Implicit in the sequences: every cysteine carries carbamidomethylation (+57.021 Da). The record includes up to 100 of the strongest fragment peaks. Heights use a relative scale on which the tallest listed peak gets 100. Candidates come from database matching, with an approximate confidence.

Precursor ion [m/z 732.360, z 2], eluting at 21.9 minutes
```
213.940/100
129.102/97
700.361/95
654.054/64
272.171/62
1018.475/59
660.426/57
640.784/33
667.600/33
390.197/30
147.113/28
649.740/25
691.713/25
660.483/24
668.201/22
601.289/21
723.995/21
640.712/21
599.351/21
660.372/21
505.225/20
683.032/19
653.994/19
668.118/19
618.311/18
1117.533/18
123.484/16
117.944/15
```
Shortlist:
#1 KAM(+15.99)VSNAQLDNEK: 99%
Mods: oxidation on M3
Molecular formula: C59H102N18O23S
Calculated monoisotopic mass: 1462.7086 Da
Share of listed intensity explained: 39%
Bond coverage: 6 of 12
Precursor neutral mass: 1462.705 Da
Residues the ladder does not order: K1-M3, S5-Q8, N11-E12
What each peak is: {"129.102": "y1-H2O", "700.361": "prec-CH4SO^2+", "1018.475": "y9", "390.197": "y3", "147.113": "y1", "601.289": "y5-NH3", "505.225": "y4", "618.311": "y5", "1117.533": "y10"}

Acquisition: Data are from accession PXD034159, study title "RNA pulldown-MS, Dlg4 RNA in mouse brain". The sample is from Mus musculus. Sample details: material: brain lysate; extract: RNA pulldown eluate (biotin elution). Proteolysis: trypsin. Data were collected on Q Exactive HF.